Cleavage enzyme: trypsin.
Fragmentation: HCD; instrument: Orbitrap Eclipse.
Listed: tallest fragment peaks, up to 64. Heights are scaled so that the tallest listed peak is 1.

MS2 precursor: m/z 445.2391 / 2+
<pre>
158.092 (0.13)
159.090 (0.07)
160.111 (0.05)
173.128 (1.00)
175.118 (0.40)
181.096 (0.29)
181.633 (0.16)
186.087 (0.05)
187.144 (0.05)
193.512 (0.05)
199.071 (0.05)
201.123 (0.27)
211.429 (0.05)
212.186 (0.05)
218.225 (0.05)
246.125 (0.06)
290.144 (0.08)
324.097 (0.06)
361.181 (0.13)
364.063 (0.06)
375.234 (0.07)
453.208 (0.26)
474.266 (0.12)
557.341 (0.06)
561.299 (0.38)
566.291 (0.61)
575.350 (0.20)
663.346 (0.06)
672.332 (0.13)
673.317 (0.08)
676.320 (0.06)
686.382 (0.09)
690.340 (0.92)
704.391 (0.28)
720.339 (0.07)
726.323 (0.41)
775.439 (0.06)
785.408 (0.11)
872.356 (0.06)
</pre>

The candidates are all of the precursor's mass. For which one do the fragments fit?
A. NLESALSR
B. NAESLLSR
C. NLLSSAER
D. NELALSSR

B, namely NAESLLSR.

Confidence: 0.99
Labelled peaks: 175.118 [y1]; 704.391 [y6]; 575.350 [y5]; 158.092 [a2]; 686.382 [y6-H2O]; 375.234 [y3]; 557.341 [y5-H2O]; 186.087 [b2]